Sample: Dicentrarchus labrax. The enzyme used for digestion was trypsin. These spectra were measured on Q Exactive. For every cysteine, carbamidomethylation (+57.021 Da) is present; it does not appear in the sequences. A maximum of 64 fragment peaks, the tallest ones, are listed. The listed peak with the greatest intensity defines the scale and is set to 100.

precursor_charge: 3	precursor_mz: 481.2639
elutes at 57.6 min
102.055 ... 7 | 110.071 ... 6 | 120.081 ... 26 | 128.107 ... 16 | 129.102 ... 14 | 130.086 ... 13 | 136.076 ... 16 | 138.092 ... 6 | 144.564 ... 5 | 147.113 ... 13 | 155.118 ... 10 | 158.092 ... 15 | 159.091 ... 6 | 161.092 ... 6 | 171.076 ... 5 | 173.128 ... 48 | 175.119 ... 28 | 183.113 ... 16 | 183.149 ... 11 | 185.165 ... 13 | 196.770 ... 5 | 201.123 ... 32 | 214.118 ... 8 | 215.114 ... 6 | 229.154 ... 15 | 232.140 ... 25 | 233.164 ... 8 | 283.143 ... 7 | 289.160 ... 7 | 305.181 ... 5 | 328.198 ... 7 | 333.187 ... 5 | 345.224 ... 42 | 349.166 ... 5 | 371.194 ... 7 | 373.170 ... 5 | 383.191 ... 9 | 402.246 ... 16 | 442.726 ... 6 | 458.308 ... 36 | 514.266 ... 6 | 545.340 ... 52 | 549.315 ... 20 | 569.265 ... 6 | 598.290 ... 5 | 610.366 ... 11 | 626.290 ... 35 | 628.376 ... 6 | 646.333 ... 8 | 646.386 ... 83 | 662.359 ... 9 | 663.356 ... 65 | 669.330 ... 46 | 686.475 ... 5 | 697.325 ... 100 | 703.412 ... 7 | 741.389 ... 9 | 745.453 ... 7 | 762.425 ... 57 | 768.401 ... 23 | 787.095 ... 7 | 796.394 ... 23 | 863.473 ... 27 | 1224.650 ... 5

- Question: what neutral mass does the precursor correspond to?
  1440.770 Da, calculated as (m/z − 1.00728) × 3.

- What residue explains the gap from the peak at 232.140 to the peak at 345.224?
  The residue matching the gap of 113.084 is leucine or isoleucine (L/I), residue mass 113.084.

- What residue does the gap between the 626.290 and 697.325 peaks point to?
  Taking the difference yields 71.035, in agreement with alanine (A), residue mass 71.037.

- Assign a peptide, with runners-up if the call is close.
  RPGEEGAVTSLLGR (confidence 99%)

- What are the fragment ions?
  {"102.055": "imm E", "158.092": "y1-NH3", "175.119": "y1", "215.114": "y2-NH3", "232.140": "y2", "328.198": "y3-NH3", "345.224": "y3", "349.166": "b7^2+", "458.308": "y4", "545.340": "y5", "569.265": "b5", "598.290": "a6", "626.290": "b6", "628.376": "y6-H2O", "646.386": "y6", "669.330": "a7", "697.325": "b7", "745.453": "y7", "768.401": "a8", "796.394": "b8"}
Apparently also in the isolation window: VTVNFINR [z=2] - b2 201.123, y2 289.160, y3 402.246, y4 549.315, y5 663.356, y6 762.425, y7 863.473